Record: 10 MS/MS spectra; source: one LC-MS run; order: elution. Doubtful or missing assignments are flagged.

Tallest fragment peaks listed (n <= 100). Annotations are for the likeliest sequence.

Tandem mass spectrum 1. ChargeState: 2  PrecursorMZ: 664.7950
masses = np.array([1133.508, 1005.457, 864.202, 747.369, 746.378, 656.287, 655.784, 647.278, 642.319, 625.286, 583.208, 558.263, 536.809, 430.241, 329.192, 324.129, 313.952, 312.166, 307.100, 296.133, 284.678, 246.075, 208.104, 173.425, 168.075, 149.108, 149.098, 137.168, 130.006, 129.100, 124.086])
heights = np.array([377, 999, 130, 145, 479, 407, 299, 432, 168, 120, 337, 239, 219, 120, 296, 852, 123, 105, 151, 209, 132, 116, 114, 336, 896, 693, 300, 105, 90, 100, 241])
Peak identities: nothing assigned
Putative IDs: no peptide assigned
Neutral mass: 1327.575 Da

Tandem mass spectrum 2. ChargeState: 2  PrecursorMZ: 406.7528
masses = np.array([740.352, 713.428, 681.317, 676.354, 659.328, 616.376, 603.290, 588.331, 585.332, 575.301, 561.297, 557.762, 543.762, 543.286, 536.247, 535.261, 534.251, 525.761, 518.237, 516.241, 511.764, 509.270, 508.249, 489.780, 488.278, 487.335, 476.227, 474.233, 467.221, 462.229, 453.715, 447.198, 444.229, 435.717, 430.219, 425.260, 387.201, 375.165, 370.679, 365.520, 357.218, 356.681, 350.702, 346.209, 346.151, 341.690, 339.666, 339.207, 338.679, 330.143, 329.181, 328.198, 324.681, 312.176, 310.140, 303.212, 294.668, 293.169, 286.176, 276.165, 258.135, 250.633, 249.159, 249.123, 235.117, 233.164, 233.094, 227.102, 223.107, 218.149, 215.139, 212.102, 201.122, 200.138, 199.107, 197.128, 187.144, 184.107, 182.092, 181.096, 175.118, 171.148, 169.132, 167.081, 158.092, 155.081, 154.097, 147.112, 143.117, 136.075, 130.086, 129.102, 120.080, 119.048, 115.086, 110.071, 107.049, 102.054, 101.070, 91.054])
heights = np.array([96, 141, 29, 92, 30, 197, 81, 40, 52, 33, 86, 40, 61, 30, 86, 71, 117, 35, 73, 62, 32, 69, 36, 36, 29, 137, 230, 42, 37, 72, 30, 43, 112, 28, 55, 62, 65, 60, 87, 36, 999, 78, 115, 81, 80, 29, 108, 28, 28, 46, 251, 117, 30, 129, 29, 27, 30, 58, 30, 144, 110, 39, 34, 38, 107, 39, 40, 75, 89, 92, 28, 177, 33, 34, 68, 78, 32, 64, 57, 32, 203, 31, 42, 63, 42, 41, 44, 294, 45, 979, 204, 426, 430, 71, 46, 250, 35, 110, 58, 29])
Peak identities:
175.118: y1 +R
488.278: y4 +AEI
616.376: y5 +K
713.428: y6 +P
357.218: y6^2+
197.128: b2 +VP
158.092: y1-NH3
169.132: a2
102.054: Imm-E
Putative IDs:
* VPKAEIR, probability 0.30
* something unlisted, probability 0.70
Neutral mass: 811.491 Da

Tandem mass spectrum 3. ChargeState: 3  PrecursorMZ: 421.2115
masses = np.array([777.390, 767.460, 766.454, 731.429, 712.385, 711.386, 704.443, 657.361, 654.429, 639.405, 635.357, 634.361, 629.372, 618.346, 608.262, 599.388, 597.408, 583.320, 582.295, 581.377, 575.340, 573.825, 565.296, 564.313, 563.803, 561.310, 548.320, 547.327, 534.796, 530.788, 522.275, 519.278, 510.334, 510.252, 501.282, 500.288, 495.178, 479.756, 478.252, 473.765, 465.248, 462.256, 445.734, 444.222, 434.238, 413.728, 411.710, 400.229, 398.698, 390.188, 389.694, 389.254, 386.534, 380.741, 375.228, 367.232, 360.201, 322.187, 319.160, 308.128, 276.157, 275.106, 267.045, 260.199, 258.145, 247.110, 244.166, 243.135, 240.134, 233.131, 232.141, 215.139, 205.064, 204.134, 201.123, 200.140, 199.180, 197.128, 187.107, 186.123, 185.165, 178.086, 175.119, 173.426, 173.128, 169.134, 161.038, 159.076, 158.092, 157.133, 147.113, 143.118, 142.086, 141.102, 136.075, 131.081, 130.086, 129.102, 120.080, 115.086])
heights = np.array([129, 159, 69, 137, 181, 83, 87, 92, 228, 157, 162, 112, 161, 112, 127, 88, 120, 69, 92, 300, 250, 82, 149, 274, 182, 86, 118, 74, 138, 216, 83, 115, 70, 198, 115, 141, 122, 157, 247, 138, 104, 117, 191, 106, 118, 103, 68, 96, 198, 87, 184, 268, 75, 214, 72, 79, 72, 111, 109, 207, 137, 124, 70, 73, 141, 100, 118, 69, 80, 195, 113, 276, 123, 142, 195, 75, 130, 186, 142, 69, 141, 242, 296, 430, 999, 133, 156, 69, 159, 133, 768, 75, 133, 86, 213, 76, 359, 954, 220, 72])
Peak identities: nothing assigned
Putative IDs: unassigned
Neutral mass: 1260.613 Da

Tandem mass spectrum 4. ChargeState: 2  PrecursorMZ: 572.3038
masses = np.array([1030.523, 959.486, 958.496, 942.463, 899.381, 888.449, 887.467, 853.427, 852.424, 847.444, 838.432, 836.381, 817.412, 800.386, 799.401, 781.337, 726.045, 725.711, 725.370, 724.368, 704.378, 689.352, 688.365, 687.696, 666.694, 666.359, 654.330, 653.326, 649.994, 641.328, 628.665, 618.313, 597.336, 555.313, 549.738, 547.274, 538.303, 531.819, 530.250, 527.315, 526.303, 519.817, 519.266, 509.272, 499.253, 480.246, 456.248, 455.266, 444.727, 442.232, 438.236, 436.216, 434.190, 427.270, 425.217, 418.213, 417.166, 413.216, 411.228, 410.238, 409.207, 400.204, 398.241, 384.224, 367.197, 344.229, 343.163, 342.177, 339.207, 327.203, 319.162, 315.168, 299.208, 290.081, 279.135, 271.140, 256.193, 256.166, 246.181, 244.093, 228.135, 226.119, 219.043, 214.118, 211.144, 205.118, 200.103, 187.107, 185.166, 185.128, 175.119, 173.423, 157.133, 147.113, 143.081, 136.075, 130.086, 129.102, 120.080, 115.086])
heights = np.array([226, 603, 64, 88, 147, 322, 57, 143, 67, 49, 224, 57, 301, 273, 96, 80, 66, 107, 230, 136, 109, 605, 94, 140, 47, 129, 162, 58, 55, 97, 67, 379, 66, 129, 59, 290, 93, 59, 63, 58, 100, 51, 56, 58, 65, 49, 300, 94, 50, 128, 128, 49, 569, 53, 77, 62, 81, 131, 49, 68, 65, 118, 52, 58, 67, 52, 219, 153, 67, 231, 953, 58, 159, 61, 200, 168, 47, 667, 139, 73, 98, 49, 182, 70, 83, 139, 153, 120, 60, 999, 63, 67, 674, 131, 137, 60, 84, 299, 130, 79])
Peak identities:
175.119: y1 +R
688.365: y6
1030.523: y9 +NDL
228.135: b2 +IN
343.163: b3 +D
456.248: b4 +L
555.313: b5 +V
438.236: b4-H2O
315.168: a3
Putative IDs:
* INDLVIDGER, probability 0.50
* something unlisted, probability 0.50
Neutral mass: 1142.593 Da

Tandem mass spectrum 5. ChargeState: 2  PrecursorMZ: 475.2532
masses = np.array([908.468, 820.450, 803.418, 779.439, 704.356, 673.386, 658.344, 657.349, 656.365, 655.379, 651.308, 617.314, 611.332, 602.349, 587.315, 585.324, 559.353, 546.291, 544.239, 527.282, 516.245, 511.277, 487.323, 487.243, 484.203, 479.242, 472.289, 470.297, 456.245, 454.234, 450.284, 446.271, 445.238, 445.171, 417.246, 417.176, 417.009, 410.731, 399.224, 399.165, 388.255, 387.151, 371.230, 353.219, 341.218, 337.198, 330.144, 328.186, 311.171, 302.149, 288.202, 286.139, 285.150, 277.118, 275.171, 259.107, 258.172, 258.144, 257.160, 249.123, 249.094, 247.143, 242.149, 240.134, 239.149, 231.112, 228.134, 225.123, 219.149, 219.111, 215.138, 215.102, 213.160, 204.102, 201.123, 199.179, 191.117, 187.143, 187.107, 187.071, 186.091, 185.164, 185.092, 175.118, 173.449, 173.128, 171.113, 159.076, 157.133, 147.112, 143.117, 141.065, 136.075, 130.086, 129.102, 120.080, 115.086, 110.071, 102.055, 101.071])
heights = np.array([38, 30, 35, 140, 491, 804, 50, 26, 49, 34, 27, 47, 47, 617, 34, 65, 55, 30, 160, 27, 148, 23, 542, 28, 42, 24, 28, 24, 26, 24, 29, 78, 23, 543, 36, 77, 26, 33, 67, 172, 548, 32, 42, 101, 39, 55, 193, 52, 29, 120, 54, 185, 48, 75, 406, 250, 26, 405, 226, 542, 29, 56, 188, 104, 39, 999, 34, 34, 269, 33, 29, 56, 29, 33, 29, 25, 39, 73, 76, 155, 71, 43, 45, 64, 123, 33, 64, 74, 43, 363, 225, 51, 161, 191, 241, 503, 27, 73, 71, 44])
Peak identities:
147.112: y1 +K
275.171: y2 +Q
388.255: y3 +I
487.323: y4 +V
602.349: y5 +D
673.386: y6 +A
337.198: y6^2+
820.450: y7 +F
410.731: y7^2+
277.118: b2 +EF
129.102: y1-H2O
130.086: y1-NH3
257.160: y2-H2O
258.144: y2-NH3
371.230: y3-NH3
470.297: y4-NH3
585.324: y5-NH3
655.379: y6-H2O
656.365: y6-NH3
259.107: b2-H2O
330.144: b3-H2O
445.171: b4-H2O
544.239: b5-H2O
102.055: a1
249.123: a2
159.076: int AD-CO
185.164: int VI-CO
187.071: int AD
187.107: int DV-CO
191.117: int FA-CO
213.160: int VI
215.102: int DV
219.111: int FA
242.149: int IQ
286.139: int ADV
328.186: int DVI
341.218: int VIQ
399.224: int ADVI
456.245: int DVIQ
101.071: Imm-Q
120.080: Imm-F
Putative IDs:
* EFADVIQK, probability 0.99
Mods: none; Chemical formula: C43H68N10O14; Neutral mass: 948.492 Da

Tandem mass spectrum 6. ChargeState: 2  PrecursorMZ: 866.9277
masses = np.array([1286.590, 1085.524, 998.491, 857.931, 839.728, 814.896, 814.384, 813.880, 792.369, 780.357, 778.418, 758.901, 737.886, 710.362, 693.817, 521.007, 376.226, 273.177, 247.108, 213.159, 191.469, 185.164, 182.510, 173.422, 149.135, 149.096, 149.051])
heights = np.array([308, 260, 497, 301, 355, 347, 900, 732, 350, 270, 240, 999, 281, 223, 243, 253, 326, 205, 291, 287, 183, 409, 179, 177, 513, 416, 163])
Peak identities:
778.418: y8
998.491: y10 +GY
1085.524: y11 +S
1286.590: y13 +SN
213.159: b2 +IV
376.226: b3 +Y
185.164: a2
857.931: parent-H2O^2+
Putative IDs:
* IVYASNSGYGASGPYVK, probability 0.90
Mods: none; Chemical formula: C79H117N19O25; Neutral mass: 1731.841 Da

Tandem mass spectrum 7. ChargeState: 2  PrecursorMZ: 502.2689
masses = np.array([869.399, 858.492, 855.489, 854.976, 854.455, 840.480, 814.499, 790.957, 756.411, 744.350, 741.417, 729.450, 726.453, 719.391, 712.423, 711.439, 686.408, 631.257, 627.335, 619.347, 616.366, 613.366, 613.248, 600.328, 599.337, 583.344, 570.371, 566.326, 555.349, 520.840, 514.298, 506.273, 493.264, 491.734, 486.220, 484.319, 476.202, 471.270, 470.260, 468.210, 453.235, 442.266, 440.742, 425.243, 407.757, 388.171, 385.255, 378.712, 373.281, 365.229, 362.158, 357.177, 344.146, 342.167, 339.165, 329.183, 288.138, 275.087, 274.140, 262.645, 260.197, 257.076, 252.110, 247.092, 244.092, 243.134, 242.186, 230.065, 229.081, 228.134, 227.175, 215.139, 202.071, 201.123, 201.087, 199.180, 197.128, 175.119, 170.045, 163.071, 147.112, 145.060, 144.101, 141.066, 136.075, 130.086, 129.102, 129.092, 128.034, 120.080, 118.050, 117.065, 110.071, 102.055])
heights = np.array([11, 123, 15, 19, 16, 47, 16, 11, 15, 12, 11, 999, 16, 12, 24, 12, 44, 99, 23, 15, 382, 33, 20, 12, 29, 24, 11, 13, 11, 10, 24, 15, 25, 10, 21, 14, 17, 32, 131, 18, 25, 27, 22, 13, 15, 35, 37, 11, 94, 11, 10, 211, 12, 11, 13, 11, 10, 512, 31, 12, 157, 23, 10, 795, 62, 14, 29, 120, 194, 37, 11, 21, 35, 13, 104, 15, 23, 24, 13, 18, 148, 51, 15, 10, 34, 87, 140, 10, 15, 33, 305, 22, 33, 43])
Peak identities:
147.112: y1 +K
260.197: y2 +L
373.281: y3 +I
631.257: b6
129.102: y1-H2O
130.086: y1-NH3
242.186: y2-H2O
712.423: y6-H2O
613.248: b6-H2O
493.264: parent-H2O^2+
102.055: Imm-E
Putative IDs:
* DASVEEILK, probability 0.50
* something unlisted, probability 0.50
Neutral mass: 1002.523 Da

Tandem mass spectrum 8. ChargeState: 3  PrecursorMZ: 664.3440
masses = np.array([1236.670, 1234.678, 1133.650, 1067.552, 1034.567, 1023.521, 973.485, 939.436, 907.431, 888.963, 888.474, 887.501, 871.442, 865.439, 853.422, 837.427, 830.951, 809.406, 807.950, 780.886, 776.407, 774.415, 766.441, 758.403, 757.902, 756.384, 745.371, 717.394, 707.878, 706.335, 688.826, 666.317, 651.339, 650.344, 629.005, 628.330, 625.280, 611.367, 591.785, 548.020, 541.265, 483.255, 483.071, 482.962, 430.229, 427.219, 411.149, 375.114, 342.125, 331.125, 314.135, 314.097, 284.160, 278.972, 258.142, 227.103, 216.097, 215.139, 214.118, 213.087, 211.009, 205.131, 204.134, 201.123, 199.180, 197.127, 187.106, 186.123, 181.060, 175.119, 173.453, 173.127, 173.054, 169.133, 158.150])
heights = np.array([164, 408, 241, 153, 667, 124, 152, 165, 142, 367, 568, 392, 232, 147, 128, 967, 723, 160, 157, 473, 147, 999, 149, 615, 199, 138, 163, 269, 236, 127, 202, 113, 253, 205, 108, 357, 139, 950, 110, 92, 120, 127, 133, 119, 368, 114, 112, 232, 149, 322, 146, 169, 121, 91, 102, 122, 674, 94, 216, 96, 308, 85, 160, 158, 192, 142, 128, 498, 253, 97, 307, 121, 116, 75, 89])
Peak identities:
717.394: y6
774.415: y7 +G
887.501: y8 +I
1034.567: y9 +F
1133.650: y10 +V
1234.678: y11 +T
830.951: y15^2+
888.474: y16^2+ +D
216.097: b2 +SQ
331.125: b3 +D
314.097: b3-NH3
411.149: b4-NH3
939.436: b9-H2O
314.135: int PES
427.219: int PESI
Putative IDs:
* SQDPESITVFIGPC[+58.0055]IAKK, probability 0.90
Neutral mass: 1990.010 Da

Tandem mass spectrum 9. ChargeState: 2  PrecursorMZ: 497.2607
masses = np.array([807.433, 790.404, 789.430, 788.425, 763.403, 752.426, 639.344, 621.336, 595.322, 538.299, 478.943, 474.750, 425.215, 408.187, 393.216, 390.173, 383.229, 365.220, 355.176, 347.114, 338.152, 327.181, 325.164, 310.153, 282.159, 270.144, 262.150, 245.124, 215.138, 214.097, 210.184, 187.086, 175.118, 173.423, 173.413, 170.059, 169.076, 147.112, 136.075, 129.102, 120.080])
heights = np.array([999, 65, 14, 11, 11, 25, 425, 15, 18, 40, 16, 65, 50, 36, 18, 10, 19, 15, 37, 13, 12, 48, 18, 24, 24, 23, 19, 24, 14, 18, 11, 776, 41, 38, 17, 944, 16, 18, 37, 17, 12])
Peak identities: nothing assigned
Putative IDs: none found
Neutral mass: 992.507 Da

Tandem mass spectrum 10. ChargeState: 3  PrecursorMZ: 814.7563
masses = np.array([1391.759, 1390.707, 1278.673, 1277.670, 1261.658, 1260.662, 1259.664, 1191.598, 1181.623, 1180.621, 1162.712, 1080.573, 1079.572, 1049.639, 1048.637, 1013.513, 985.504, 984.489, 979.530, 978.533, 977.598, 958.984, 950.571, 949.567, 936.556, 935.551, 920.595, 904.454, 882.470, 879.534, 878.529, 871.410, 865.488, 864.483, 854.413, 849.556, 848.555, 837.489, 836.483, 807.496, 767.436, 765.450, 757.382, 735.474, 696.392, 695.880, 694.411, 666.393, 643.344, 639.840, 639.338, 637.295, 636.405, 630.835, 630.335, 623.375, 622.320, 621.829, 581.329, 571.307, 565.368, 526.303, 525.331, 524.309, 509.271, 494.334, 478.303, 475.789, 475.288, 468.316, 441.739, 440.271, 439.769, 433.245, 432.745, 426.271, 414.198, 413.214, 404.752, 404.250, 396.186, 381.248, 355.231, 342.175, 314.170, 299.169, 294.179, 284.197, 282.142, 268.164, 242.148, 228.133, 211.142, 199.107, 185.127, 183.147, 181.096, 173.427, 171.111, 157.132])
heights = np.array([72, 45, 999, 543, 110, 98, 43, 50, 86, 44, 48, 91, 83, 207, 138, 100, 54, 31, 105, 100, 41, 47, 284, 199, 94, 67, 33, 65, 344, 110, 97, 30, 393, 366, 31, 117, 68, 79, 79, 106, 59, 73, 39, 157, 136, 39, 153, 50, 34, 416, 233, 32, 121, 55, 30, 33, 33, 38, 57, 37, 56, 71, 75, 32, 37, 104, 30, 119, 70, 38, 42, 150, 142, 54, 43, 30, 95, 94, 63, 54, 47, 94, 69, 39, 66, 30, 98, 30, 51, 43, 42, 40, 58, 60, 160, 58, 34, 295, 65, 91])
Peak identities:
882.470: y7
441.739: y7^2+
1013.513: y8 +M
958.984: y16^2+
228.133: b2 +VQ
342.175: b3 +N
413.214: b4 +A
526.303: b5 +I
396.186: b4-NH3
509.271: b5-NH3
Putative IDs:
* VQNAIPLIGFDNFMPTYQFVK, probability 0.50
* something unlisted, probability 0.50
Neutral mass: 2441.247 Da
Looks chimeric with: IAEPIGLIAAVIPTTNPTSTAIFK, 3+, precursor 813.47. Ions: b2 185.127, y2 294.179, b3 314.170, y4 478.303, b5 524.309, b6 581.329, b7 694.411, b8 807.496, y8 864.483, b9 878.529, b10 949.567, b11 1048.637, y10 1079.572, y11 1180.621, y12 1277.670

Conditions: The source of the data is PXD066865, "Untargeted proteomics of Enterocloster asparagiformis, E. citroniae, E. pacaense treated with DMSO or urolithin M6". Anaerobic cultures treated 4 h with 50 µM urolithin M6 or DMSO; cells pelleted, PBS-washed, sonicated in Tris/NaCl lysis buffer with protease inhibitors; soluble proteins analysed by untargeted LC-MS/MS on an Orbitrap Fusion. Sample details: material: cell lysate; treatment: vehicle (DMSO); time: 4 h. Enzymatic digestion was performed using trypsin. Spectra were acquired on Orbitrap Fusion.